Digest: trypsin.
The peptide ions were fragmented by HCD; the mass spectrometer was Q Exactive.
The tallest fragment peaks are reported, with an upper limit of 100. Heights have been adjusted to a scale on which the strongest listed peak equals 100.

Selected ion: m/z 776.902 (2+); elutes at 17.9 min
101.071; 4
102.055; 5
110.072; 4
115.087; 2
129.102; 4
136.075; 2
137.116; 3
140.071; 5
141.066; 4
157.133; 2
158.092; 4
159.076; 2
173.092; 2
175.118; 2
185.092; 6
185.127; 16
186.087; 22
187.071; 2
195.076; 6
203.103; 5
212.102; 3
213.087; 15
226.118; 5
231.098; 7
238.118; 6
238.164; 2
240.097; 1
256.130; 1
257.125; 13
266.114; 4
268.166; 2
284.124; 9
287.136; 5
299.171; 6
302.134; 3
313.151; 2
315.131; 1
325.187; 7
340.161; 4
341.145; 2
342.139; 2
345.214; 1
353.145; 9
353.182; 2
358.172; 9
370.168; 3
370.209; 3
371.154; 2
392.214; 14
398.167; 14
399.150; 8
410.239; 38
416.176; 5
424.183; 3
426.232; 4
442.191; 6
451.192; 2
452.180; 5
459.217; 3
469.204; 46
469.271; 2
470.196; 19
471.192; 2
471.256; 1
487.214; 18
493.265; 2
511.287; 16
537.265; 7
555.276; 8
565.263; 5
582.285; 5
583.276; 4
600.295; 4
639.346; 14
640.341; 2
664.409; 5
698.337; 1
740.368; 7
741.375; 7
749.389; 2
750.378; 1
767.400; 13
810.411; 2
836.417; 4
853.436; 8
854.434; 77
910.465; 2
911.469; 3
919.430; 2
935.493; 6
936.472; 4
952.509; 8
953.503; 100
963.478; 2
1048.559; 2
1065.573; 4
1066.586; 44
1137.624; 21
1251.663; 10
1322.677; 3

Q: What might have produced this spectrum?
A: {"ETANAIVSQQTPQR(+10.01)": 0.99}

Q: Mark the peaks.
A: 101.07 is imm(Q) | 102.06 is a1 | 158.09 is internal AN-CO | 173.09 is internal TA | 185.13 is y1 | 186.09 is internal AN | 203.10 is a2 | 213.09 is b2-H2O | 226.12 is internal PQ | 231.10 is b2 | 257.13 is internal QQ | 284.12 is b3-H2O | 287.14 is internal TAN | 299.17 is internal NAI | 302.13 is b3 | 340.16 is internal QQT-H2O | 358.17 is internal QQT | 370.21 is internal ANAI | 398.17 is b4-H2O | 399.15 is b4-NH3 | 410.24 is y3 | 416.18 is b4 | 459.22 is a5 | 469.20 is b5-H2O | 487.21 is b5 | 511.29 is y4 | 582.29 is b6-H2O | 583.28 is b6-NH3 | 600.30 is b6 | 639.35 is y5 | 749.39 is y6-H2O | 750.38 is y6-NH3 | 767.40 is y6 | 836.42 is y7-H2O | 854.43 is y7 | 935.49 is y8-H2O | 936.47 is y8-NH3 | 953.50 is y8 | 1066.59 is y9 | 1137.62 is y10 | 1251.66 is y11

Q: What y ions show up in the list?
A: y1, y3, y4, y5, y6, y7, y8, y9, y10 and y11.

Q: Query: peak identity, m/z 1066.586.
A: Identity of m/z 1066.586: y9 - the last 9 residues (IVSQQTPQR), charge 1+.

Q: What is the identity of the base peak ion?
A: The ion y8 accounts for m/z 953.503: the last 8 residues (VSQQTPQR), charge 1+.

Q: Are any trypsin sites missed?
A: No, none.